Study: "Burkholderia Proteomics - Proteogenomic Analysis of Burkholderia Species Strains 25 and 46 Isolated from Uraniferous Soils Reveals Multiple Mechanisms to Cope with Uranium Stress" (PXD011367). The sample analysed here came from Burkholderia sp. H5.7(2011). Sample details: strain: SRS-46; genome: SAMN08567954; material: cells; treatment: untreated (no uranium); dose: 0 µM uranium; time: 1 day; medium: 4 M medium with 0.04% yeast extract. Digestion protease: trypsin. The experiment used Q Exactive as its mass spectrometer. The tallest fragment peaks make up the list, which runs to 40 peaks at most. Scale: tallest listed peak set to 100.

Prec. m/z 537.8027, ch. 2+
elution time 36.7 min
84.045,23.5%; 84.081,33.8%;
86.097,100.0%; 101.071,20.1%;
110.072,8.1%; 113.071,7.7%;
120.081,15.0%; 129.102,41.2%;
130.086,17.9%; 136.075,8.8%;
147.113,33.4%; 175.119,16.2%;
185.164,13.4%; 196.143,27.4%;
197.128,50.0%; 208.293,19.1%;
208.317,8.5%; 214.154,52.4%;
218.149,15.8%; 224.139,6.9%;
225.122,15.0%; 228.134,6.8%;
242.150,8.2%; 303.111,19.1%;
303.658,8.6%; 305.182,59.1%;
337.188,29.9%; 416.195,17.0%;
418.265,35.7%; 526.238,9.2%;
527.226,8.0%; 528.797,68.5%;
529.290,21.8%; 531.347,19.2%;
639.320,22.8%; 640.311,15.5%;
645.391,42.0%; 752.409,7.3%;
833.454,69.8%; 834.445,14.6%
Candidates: {"QLGMNIISAK": "confident"}
Formula: C46H83N13O14S | Explained intensity: 78% | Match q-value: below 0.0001 | Measured neutral mass: 1073.591 Da | Residues the ladder does not order: Q1-L2, G3-M4
Fragment assignments: Imm-Q-NH3 = 84.045; Imm-K-NH3 = 84.081; Imm-L/I = 86.097; a1 = 101.071; y1-H2O = 129.102; y1-NH3 = 130.086; y1 = 147.113; a2 = 214.154; y2 = 218.149; b2-H2O = 224.139; b2-NH3 = 225.122; NI internal = 228.134; b2 = 242.150; GMN internal = 303.111; y3 = 305.182; LGMN internal = 416.195; y4 = 418.265; b5-H2O = 526.238; b5-NH3 = 527.226; precursor-H2O 2+ = 528.797; precursor-NH3 2+ = 529.290; y5 = 531.347; b6-H2O = 639.320; b6-NH3 = 640.311; y6 = 645.391; b7-H2O = 752.409; y8 = 833.454